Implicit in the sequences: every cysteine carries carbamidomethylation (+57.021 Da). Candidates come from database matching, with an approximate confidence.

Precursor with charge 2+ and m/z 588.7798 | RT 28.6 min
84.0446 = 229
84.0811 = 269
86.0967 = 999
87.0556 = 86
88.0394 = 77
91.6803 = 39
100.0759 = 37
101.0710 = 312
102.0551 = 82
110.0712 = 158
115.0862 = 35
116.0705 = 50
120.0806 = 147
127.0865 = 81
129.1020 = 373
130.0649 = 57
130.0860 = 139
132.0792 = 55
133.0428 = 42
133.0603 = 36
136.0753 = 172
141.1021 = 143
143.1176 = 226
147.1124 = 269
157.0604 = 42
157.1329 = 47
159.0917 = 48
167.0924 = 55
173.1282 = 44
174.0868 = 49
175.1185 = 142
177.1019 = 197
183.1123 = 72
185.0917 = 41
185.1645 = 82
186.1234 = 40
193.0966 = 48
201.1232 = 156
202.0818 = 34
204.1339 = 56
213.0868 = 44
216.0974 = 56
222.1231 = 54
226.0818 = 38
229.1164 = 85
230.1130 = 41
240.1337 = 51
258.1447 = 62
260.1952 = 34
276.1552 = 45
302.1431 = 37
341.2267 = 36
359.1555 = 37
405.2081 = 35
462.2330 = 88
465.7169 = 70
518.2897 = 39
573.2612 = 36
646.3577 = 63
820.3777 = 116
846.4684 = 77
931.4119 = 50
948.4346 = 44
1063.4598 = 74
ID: LDQTEQWEK (0.99)
Monoisotopic mass: 1175.5459 Da; Error: -0.7 ppm; Explained intensity: 56%; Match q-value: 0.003; Measured neutral mass: 1175.545 Da; Cleavage: one end was not made by the enzyme; Order not shown by the fragments: T4-Q6
Labelled peaks:
84.0446 = 229 [imm. E-H2O]
84.0811 = 269 [imm. K-NH3]
86.0967 = 999 [imm. L/I]
87.0556 = 86 [unknown]
88.0394 = 77 [imm. D]
91.6803 = 39 [unknown]
100.0759 = 37 [unknown]
101.0710 = 312 [imm. Q]
102.0551 = 82 [imm. E]
110.0712 = 158 [unknown]
115.0862 = 35 [unknown]
116.0705 = 50 [unknown]
120.0806 = 147 [unknown]
127.0865 = 81 [unknown]
129.1020 = 373 [y1-H2O]
130.0649 = 57 [unknown]
130.0860 = 139 [y1-NH3]
132.0792 = 55 [unknown]
133.0428 = 42 [unknown]
133.0603 = 36 [unknown]
136.0753 = 172 [unknown]
141.1021 = 143 [unknown]
143.1176 = 226 [unknown]
147.1124 = 269 [y1]
157.0604 = 42 [unknown]
157.1329 = 47 [unknown]
159.0917 = 48 [imm. W]
167.0924 = 55 [unknown]
173.1282 = 44 [unknown]
174.0868 = 49 [unknown]
175.1185 = 142 [unknown]
177.1019 = 197 [unknown]
183.1123 = 72 [unknown]
185.0917 = 41 [unknown]
185.1645 = 82 [unknown]
186.1234 = 40 [unknown]
193.0966 = 48 [unknown]
201.1232 = 156 [a2]
202.0818 = 34 [unknown]
204.1339 = 56 [unknown]
213.0868 = 44 [unknown]
216.0974 = 56 [unknown]
222.1231 = 54 [unknown]
226.0818 = 38 [unknown]
229.1164 = 85 [b2]
230.1130 = 41 [unknown]
240.1337 = 51 [unknown]
258.1447 = 62 [y2-H2O]
260.1952 = 34 [unknown]
276.1552 = 45 [y2]
302.1431 = 37 [unknown]
341.2267 = 36 [unknown]
359.1555 = 37 [internal QTE]
405.2081 = 35 [unknown]
462.2330 = 88 [y3]
465.7169 = 70 [y7-H2O++]
518.2897 = 39 [unknown]
573.2612 = 36 [y4-NH3]
646.3577 = 63 [unknown]
820.3777 = 116 [y6]
846.4684 = 77 [unknown]
931.4119 = 50 [y7-NH3]
948.4346 = 44 [y7]
1063.4598 = 74 [y8]

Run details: Sample details: genotype: wild type; material: liver. Digest: trypsin. Acquired with HCD fragmentation.